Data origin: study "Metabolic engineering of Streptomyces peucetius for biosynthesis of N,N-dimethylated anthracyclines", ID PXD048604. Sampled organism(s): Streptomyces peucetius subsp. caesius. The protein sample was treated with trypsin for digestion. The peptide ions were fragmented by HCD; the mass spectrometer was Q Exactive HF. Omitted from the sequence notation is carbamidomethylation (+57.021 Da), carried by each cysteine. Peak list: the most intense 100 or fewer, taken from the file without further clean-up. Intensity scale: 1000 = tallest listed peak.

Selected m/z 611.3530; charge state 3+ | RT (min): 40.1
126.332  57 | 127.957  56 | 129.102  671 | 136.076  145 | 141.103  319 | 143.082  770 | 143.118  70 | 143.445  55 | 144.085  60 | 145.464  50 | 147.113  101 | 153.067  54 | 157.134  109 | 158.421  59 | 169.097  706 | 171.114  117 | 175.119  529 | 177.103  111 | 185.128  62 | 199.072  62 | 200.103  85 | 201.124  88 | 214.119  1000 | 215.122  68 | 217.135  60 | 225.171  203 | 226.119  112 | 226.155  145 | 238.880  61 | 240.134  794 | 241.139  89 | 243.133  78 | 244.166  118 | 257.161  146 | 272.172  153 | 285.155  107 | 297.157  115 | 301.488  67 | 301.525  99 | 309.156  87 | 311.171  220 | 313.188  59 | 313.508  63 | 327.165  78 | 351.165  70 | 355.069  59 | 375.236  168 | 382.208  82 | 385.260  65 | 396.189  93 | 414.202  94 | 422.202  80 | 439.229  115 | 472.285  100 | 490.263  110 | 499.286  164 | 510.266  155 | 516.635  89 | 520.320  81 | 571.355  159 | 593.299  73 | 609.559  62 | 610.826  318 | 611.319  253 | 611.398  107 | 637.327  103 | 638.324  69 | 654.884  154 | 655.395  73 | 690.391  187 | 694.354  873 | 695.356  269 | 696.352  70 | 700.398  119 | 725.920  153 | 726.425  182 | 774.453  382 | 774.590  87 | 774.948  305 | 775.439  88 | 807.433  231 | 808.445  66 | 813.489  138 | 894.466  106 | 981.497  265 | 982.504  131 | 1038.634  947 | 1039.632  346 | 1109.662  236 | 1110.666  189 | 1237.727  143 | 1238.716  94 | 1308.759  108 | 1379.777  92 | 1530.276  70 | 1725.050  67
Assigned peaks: 175.119 y1 | 385.260 y3 | 472.285 y4 | 571.355 y5 | 700.398 y6 | 813.489 y7 | 1038.634 y9 | 1109.662 y10 | 1237.727 y11 | 1308.759 y12 | 654.884 y12 2+ | 1379.777 y13 | 690.391 y13 2+ | 725.920 y14 2+ | 774.453 y15 2+ | 143.082 b2 | 214.119 b3 | 285.155 b4 | 382.208 b5 | 257.161 a4 | 240.134 int. AAP | 297.157 int. QAP | 311.171 int. AAAP | 439.229 int. PAAAQ | 510.266 int. PAAAQA | 144.085 b2 iso1 | 215.122 b3 iso1 | 241.139 int. AAP iso1 | 726.425 y14 2+ iso1 | 774.948 y15 2+ iso1 | 1039.632 y9 iso1 | 1110.666 y10 iso1
Suggested sequence: AAAAPAAAQAPKLEVSPLR (firm, 99%)
Mods: none | Elemental formula: C81H138N24O24 | Calculated mass: 1831.0316 Da | Intensity explained: 48% | Source protein: Dihydrolipoamide acetyltransferase component of pyruvate dehydrogenase complex (sucB, A0ABY6I6W8) | Protein positions: 351-369 | Neutral mass: 1831.037 Da | Termini: one end was not made by the enzyme | Order not shown by the fragments: P11-K12, P17-L18